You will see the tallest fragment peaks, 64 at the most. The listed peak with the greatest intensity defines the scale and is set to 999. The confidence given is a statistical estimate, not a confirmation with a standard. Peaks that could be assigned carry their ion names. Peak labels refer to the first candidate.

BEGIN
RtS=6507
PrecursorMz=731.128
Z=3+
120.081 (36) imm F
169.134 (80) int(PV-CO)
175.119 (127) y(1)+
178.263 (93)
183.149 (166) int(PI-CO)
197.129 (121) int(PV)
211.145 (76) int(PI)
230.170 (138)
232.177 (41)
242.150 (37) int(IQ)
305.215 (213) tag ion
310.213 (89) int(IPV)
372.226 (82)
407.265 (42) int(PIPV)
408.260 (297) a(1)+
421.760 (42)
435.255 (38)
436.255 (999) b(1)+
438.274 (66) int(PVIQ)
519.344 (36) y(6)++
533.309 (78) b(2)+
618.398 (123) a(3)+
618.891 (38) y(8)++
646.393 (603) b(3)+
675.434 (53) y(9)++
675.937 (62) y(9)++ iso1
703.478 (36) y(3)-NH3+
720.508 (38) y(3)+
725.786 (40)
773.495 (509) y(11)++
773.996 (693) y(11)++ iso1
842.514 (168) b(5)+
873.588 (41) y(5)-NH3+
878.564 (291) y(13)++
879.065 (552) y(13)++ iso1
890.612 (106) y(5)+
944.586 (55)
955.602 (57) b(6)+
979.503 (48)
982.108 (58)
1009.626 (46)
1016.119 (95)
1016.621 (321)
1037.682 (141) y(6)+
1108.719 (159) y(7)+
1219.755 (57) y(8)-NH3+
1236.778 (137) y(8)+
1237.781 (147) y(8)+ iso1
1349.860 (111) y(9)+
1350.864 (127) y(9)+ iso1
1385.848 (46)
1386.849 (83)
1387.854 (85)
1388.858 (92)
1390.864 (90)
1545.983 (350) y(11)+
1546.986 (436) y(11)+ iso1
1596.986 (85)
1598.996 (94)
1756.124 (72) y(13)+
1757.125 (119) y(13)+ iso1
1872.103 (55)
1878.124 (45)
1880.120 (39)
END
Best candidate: (+304.21)-MPIPVIQAFGILK(+304.21)R (near certain)
Monoisotopic mass: 2190.3572 Da
Share of listed intensity explained: 81%
Cleavages seen: 10 of 13
Organism: Mus musculus
Stretches of unproven order: P4-V5, G10-I11, L12-K13

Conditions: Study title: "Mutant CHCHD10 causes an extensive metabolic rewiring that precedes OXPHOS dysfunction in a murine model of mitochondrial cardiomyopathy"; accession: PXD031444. Derived from Mus musculus. The sample: material: heart. Enzyme used for proteolysis: trypsin. Peptides were fragmented with HCD and the spectra were recorded on Orbitrap Fusion Lumos.